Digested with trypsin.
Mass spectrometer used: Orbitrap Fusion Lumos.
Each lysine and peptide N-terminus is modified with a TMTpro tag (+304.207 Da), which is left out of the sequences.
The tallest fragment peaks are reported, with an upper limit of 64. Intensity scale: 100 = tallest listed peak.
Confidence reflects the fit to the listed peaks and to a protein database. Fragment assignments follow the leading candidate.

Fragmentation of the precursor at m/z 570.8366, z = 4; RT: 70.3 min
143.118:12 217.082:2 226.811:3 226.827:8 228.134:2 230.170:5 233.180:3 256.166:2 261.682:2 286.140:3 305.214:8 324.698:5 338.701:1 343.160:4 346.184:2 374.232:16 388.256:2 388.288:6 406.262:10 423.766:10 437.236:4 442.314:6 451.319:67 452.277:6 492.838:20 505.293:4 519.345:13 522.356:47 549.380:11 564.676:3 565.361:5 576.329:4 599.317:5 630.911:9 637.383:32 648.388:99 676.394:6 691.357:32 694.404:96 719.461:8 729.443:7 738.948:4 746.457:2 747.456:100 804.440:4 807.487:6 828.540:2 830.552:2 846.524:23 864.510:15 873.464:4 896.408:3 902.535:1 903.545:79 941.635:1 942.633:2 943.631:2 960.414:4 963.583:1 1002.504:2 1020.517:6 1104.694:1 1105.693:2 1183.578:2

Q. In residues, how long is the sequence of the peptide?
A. The peptide has 12 residues.

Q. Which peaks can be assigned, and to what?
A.
* 305.214 = tag ion
* 442.314 = y2++
* 451.319 = y1
* 492.838 = y3++
* 505.293 = b2
* 549.380 = y4++
* 576.329 = b3
* 630.911 = y5++
* 691.357 = b4
* 738.948 = y7++
* 804.440 = b5
* 873.464 = b6-H2O
* 1002.504 = b7-H2O
* 1020.517 = b7
* 1183.578 = b8

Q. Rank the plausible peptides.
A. AEADISEYITKK
Match probability: 99%
Probable second peptide in the scan: TIEVVGIGDAK, 3+, precursor 570.68. Ions: b2 519.345, y2 522.356, y3 637.383, b3 648.388, y4 694.404, b4 747.456, y5 807.487, b5 846.524, y6 864.510, b6 903.545, y7 963.583